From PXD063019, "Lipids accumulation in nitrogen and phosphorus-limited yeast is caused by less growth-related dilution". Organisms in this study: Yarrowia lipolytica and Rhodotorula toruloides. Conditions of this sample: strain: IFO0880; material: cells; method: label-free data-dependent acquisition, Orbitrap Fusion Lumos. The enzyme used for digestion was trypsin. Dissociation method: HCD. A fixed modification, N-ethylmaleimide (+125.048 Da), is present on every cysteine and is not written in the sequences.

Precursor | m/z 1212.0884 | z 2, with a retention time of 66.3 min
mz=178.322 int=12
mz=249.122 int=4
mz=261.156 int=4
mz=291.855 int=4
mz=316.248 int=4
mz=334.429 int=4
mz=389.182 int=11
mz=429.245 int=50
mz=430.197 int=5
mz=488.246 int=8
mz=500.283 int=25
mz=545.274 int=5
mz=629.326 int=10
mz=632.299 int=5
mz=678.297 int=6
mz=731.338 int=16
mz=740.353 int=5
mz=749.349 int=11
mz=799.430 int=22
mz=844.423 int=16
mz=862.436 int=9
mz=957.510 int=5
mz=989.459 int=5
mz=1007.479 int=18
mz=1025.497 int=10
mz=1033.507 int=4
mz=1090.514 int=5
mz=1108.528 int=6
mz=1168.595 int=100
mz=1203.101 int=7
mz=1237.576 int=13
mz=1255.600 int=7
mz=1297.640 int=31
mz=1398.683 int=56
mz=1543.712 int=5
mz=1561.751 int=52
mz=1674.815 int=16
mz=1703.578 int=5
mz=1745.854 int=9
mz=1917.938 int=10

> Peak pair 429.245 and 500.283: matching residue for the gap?
The residue mass of alanine (A) is 71.037, which matches the gap of 71.038.

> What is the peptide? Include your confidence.
TFTGVGDALYTEPNSAGLEAPAGGK 99%

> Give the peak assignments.
* 249.122 = b2
* 261.156 = y3
* 389.182 = b4-H2O
* 429.245 = y5
* 488.246 = b5-H2O
* 500.283 = y6
* 545.274 = b6-H2O
* 629.326 = y7
* 731.338 = b8-H2O
* 749.349 = b8
* 799.430 = y9
* 844.423 = b9-H2O
* 862.436 = b9
* 957.510 = y11
* 1007.479 = b10-H2O
* 1025.497 = b10
* 1108.528 = b11-H2O
* 1168.595 = y13
* 1203.101 = parent-H2O++
* 1237.576 = b12-H2O
* 1255.600 = b12
* 1297.640 = y14
* 1398.683 = y15
* 1561.751 = y16
* 1674.815 = y17
* 1745.854 = y18
* 1917.938 = y20

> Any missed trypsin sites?
Zero.

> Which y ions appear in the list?
y3, y5, y6, y7, y9, y11, y13, y14, y15, y16, y17, y18 and y20.

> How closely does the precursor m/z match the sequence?
The computed m/z is 1212.0899; the error is therefore -1.2 ppm.

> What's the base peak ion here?
At m/z 1168.595: y13, corresponding to the last 13 residues (PNSAGLEAPAGGK), charge 1+.